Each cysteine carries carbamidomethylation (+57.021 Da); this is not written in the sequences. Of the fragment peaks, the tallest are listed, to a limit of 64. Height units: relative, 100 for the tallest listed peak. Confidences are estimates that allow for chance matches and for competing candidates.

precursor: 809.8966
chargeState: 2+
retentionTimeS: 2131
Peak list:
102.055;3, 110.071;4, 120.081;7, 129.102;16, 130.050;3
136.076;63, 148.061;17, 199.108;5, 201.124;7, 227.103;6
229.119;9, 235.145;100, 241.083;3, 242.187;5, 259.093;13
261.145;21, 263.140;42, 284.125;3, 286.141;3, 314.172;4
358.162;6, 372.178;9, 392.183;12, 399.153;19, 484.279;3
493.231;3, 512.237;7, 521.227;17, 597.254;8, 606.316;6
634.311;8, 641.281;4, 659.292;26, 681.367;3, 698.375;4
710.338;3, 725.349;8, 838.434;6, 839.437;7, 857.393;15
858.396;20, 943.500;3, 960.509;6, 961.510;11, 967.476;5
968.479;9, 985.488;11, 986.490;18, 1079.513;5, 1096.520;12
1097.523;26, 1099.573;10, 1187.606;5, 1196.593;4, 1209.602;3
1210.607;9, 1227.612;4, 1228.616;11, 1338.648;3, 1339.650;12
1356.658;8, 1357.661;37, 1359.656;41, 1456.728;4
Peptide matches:
- YVEELKPTPEGDLE | high
Formula: C72H111N15O27 | Precursor error: +0.8 ppm | Matched intensity: 62% | Backbone bonds with an ion: 8 of 13 | Source protein: Beta-lactoglobulin (LGB, P02754) | Protein positions: 58-71 | Taxon: Bos taurus | Observed mass: 1617.779 Da | Order taken from the database: Y1-V2, P7-T8, P9-D12
Identified fragments: 148.061 y1, 261.145 y2, 659.292 y6, 857.393 y8, 985.488 y9, 1227.612 y11, 1356.658 y12, 263.140 b2, 392.183 b3, 521.227 b4, 634.311 b5, 960.509 b8, 130.050 y1-H2O, 358.162 y3-H2O, 641.281 y6-H2O, 967.476 y9-H2O, 1209.602 y11-H2O, 1338.648 y12-H2O, 235.145 a2, 493.231 a4, 606.316 a5, 199.108 internal PT, 201.124 internal VE-CO, 227.103 internal PE, 229.119 internal VE, 241.083 internal EE-H2O, 242.187 internal LK, 259.093 internal EE, 284.125 internal PEG, 286.141 internal GDL, 372.178 internal EEL, 399.153 internal PEGD, 512.237 internal PEGDL, 597.254 internal PTPEGD, 102.055 imm(E), 136.076 imm(Y)

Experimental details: Sample from Faecalibacterium duncaniae. Digestion: none; peptides measured without protease treatment. Fragmentation was carried out by HCD, with Orbitrap Fusion Lumos as the instrument.